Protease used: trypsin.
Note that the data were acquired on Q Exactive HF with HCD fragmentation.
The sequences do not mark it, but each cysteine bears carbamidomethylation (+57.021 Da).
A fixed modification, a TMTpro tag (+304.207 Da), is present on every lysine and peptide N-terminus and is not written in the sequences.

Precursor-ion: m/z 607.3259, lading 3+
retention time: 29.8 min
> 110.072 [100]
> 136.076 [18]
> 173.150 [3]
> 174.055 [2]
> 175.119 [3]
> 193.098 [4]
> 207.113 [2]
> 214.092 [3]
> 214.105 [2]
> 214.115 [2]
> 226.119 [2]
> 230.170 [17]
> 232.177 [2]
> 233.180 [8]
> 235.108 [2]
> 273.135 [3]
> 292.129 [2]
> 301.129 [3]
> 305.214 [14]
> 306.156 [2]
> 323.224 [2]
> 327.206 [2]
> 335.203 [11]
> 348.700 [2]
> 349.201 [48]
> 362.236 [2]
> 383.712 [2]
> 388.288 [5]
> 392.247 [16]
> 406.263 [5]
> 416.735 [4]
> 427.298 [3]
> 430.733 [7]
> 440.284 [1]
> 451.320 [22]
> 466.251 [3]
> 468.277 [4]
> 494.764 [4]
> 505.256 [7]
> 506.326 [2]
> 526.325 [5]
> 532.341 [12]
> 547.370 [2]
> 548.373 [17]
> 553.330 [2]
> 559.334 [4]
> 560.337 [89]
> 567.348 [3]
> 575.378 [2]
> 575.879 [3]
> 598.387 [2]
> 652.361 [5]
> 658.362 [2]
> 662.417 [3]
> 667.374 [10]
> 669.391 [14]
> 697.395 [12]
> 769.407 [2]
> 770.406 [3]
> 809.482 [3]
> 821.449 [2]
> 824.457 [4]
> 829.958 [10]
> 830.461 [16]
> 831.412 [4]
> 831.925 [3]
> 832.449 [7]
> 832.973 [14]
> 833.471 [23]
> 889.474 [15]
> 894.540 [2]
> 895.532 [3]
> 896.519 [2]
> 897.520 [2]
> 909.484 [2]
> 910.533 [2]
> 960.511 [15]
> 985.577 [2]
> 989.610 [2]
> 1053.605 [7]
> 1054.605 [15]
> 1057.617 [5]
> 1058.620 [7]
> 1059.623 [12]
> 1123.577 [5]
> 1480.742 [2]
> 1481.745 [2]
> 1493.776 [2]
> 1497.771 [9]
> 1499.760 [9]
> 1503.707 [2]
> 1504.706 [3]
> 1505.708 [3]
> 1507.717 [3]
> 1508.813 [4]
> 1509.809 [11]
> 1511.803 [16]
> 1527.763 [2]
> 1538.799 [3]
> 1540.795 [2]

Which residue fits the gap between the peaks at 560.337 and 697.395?
Between the peaks lies a gap of 137.058, matching histidine (H), for which the residue mass is 137.059.

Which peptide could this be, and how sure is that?
SPAHYAGYW(diox)K
Match probability: 90%
Next best: nothing close

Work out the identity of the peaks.
110.072 imm H, 136.076 imm Y, 207.113 internal YA-CO, 235.108 internal YA, 273.135 internal HY-CO, 292.129 internal YAG, 301.129 internal HY, 305.214 cleaved tag, 306.156 internal PAH, 349.201 b4 2+, 392.247 b1, 416.735 y3 2+, 430.733 b5 2+, 451.320 y1, 466.251 b6 2+, 494.764 b7 2+, 532.341 a3, 560.337 b3, 652.361 y2-NH3, 669.391 y2, 697.395 b4, 832.449 y3, 889.474 y4, 960.511 y5, 1123.577 y6

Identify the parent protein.
Enoyl-CoA delta isomerase 1, mitochondrial (ECI1, P42126), residues 117 to 126.

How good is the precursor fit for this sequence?
Using the theoretical m/z of 607.3256, one obtains an error of +0.5 ppm.